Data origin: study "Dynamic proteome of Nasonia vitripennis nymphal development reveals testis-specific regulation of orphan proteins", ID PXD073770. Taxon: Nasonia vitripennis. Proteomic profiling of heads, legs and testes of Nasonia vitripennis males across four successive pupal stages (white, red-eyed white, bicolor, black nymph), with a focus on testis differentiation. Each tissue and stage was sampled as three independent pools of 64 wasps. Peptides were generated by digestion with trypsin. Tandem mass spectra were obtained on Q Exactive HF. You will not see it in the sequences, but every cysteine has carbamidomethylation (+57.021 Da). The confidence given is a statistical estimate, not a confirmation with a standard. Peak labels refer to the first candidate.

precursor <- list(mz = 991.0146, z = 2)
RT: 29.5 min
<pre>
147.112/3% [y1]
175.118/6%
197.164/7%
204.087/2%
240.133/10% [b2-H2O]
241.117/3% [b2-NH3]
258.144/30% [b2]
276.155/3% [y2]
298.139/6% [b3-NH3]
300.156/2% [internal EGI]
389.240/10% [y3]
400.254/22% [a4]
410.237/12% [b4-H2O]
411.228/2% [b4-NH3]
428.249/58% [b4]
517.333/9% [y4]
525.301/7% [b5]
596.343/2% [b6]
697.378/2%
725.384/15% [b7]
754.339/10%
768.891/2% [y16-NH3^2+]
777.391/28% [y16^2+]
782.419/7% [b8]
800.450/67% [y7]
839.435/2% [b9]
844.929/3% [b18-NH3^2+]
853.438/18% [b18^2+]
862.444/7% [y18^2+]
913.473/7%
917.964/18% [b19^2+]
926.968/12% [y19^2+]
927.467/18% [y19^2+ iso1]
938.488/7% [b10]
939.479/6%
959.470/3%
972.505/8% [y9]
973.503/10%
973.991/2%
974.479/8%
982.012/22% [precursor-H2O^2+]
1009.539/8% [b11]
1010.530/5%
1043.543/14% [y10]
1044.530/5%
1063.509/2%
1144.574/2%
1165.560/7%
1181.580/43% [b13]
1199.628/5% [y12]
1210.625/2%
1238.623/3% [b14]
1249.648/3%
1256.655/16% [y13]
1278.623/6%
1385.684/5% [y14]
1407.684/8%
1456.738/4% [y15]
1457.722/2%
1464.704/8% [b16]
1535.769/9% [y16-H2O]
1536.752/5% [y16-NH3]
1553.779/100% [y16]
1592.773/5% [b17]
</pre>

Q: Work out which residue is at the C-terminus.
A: Residue: lysine (K).

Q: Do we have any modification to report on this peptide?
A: Negative.

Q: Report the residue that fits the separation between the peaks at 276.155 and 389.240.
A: The gap amounts to 113.085; the matching residue is leucine or isoleucine (L/I) at residue mass 113.084.

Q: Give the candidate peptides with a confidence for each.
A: KEGIPAEGGVAGDGPEKIEK
Posterior probability: 0.99

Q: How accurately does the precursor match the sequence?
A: Since the calculated m/z is 991.0155, the error works out to -0.9 ppm.

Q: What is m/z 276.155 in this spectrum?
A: The ion at m/z 276.155 is y2, corresponding to the last 2 residues (EK), charge 1+.

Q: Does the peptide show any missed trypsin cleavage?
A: Missed cleavages: 2; C-terminal to K1 and K17.

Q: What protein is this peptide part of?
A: Uncharacterized protein (100119412, A0A7M7G403), residues 18 to 37.